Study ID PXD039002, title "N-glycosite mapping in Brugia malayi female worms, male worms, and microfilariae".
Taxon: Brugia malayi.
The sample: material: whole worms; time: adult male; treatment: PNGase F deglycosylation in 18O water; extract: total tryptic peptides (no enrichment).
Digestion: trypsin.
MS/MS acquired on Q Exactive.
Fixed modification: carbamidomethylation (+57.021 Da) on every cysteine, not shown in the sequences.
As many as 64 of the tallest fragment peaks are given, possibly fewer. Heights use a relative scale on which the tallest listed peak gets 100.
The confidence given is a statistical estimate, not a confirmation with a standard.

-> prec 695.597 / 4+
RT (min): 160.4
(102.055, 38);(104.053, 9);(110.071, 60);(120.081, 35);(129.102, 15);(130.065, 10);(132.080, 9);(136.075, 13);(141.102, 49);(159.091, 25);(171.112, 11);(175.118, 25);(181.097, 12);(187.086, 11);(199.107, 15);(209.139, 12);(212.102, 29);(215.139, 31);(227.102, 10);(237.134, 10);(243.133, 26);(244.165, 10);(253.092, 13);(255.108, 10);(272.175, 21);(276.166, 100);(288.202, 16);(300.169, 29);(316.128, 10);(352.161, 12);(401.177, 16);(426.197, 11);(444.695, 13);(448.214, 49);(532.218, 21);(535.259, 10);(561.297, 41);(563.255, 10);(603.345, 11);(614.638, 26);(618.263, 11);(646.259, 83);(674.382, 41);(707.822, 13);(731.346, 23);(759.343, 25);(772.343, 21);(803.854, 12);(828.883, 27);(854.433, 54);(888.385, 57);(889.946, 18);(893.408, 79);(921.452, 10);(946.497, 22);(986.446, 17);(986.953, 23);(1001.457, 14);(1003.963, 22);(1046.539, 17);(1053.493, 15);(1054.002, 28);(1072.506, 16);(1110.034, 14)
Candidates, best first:
* RDEMNIEIAPNVDHVSADVLIGDTR (99%)
Calculated monoisotopic mass: 2778.3607 Da; Intensity explained: 64%; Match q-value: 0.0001; Protein match: BMA-PQN-22 (Bma-pqn-22, A0A4E9ETY6); Residues: 213-237; Taxon: Brugia malayi; Neutral mass: 2778.359 Da; Residues whose order the peaks leave open: R1-E3, P10-V15, S16-D18, G22-D23
Peak labels: [(102.055, "E immonium"), (104.053, "M immonium"), (110.071, "H immonium"), (171.112, "int IG"), (175.118, "y1"), (209.139, "int HV-CO"), (212.102, "int PN"), (215.139, "int IE-CO"), (237.134, "int HV"), (243.133, "int IE"), (253.092, "int DH"), (255.108, "b2-NH3"), (276.166, "y2"), (352.161, "int VDH"), (401.177, "b3"), (426.197, "int PNVD"), (444.695, "b7++"), (448.214, "y4"), (532.218, "b4"), (561.297, "y5"), (563.255, "int PNVDH"), (618.263, "a5"), (646.259, "b5"), (674.382, "y6"), (731.346, "a6"), (759.343, "b6"), (854.433, "y16++"), (888.385, "b7"), (889.946, "y17++"), (946.497, "y18++"), (1003.963, "b18++"), (1046.539, "y10"), (1053.493, "b19++"), (1054.002, "b19++ iso1"), (1072.506, "b9"), (1110.034, "b20++")]